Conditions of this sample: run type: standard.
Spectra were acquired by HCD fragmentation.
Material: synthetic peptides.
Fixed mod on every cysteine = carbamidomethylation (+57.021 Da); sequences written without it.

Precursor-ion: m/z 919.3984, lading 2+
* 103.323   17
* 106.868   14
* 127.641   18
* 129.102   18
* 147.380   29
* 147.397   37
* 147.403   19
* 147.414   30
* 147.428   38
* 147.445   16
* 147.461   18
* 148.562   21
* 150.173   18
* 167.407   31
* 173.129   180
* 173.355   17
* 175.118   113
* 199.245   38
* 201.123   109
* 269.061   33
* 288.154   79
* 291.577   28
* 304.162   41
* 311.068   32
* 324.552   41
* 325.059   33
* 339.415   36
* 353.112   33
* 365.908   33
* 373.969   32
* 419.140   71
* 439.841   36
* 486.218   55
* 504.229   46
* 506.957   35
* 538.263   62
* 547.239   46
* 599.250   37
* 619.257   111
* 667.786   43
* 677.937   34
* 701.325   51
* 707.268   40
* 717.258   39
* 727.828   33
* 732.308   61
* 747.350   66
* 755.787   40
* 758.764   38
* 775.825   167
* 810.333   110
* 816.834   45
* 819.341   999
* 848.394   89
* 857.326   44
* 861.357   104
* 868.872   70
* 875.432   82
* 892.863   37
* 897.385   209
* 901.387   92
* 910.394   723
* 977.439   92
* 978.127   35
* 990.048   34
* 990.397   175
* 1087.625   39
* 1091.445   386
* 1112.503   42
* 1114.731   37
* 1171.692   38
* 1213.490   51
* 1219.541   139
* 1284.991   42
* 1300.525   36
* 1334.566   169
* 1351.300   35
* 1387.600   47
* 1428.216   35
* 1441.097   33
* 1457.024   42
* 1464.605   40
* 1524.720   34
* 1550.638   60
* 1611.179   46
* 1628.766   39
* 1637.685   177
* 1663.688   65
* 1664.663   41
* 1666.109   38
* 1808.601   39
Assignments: 175.118 y1 +R | 304.162 y2 +E | 538.263 y4 +SF | 701.325 y5 +Y | 861.357 y6 +C | 990.397 y7 +E | 1091.445 y8 +T | 1219.541 y9 +K | 1334.566 y10 +D | 667.786 y10^2 | 732.308 y11^2 +E | 1550.638 y12 +S | 775.825 y12^2 | 1637.685 y13 +S | 819.341 y13^2 | 868.872 y14^2 +V | 201.123 b2 +TV | 288.154 b3 +S | 504.229 b5 +SE | 619.257 b6 +D | 747.350 b7 +K | 848.394 b8 +T | 977.439 b9 +E | 1300.525 b11 +CY | 1663.688 b14 +SFE | 810.333 y13-H2O^2 | 486.218 b5-H2O | 173.129 a2 | 910.394 precursor-H2O^2 | 419.140 int. SSED
Match: TVSSEDKTECYSFER - 0.99
Calculated mass: 1836.7836 Da
Error: -0.7 ppm
Bonds covered: 13 of 14
Measured neutral mass: 1836.782 Da